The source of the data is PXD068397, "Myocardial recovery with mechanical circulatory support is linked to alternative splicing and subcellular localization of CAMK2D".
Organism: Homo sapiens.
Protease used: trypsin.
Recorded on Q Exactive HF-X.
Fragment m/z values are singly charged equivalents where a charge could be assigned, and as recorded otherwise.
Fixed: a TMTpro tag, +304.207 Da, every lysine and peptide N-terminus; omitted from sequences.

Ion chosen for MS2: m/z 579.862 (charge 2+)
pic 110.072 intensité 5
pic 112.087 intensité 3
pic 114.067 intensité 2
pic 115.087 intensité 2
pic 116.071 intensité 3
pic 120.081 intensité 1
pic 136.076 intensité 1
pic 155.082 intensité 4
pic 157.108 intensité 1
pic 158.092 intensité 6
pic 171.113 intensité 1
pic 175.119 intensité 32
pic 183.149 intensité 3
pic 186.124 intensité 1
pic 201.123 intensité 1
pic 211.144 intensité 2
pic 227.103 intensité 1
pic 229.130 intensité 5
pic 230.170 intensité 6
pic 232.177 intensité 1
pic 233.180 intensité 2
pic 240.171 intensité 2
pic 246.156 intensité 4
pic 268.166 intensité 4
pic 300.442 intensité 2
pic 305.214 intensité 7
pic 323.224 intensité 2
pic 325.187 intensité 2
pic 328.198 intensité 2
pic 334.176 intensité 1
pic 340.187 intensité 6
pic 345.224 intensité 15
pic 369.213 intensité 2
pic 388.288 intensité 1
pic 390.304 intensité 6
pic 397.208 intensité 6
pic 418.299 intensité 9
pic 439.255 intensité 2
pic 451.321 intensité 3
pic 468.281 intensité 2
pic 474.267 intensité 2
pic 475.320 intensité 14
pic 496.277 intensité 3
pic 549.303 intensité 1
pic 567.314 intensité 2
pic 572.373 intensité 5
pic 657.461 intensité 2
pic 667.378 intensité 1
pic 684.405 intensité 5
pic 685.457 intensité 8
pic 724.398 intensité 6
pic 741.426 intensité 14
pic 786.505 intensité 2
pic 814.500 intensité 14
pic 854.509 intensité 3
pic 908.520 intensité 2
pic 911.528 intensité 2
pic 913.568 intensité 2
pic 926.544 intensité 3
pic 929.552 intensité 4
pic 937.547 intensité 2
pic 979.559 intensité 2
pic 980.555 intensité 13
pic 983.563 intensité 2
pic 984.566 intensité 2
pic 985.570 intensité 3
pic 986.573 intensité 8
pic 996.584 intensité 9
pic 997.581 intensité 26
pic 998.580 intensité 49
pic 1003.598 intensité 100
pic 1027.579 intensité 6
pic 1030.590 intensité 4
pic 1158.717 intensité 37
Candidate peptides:
  LGPLQ[+0.9840]VAR, 99%
Chemical formula: C46[13C]7H92N12[15N]2O14; Calculated mass: 1157.7093 Da; Intensity explained: 42%; Bond coverage: 7 of 7; Protein match: Electron transfer flavoprotein subunit beta (ETFB, P38117); Residues: 99-106; Taxon: Homo sapiens; Observed mass: 1157.709 Da
Peak labels: y1 175.12; y2 246.16; y3 345.22; y4 474.27; y6 684.41; y7 741.43; b1 418.30; b2 475.32; b3 572.37; b4 685.46; b5 814.50; b6 913.57; y1-H2O 157.11; y1-NH3 158.09; y2-NH3 229.13; y3-NH3 328.20; y6-NH3 667.38; y7-NH3 724.40; a1 390.30; a4 657.46; a5 786.51; precursor 1158.72; GPL internal 268.17; PLQ[+0.9840] internal 340.19; GPLQ[+0.9840] internal 397.21; PLQ[+0.9840]V internal 439.26; imm. R-NH3 112.09; intact tag 305.21